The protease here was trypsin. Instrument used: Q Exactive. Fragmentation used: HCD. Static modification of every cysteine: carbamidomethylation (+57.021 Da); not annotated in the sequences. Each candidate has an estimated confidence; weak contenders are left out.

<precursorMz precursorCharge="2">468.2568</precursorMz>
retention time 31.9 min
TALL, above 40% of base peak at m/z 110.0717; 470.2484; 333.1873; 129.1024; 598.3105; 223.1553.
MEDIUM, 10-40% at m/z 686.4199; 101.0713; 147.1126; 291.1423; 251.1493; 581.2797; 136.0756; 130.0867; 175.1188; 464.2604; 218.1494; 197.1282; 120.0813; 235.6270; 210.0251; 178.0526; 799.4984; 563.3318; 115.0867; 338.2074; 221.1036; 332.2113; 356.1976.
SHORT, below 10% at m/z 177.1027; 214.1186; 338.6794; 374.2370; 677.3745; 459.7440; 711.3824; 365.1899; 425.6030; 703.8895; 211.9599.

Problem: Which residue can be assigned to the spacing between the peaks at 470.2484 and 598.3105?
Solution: A difference of 128.0621 is observed; it matches glutamine (Q), residue mass 128.0586.

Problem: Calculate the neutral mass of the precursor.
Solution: 934.499 Da, where the mass equals 2 times (m/z − 1.00728).

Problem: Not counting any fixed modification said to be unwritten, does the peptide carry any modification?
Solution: Yes. Mods: cyclisation to pyroglutamate on the N-terminus.

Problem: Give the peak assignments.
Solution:
175.1188 y1
333.1873 y3
470.2484 y4
235.6270 y4²⁺
598.3105 y5
711.3824 y6
356.1976 y6²⁺
338.2074 b3
581.2797 y5-NH3
291.1423 y5-NH3²⁺
197.1282 a2
459.7440 prec-NH3²⁺
101.0713 immonium Q
110.0717 immonium H

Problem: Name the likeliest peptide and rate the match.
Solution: [Gln->pyro-Glu]-QLIQHGTR
Probability correct: 98%
Apparently also in the isolation window: HIVNVNLK, 2+, precursor 468.79. Ions: y1 147.1126, b2 251.1493, y3 374.2370, b4 464.2604, b5 563.3318, b6 677.3745, y6 686.4199, y7 799.4984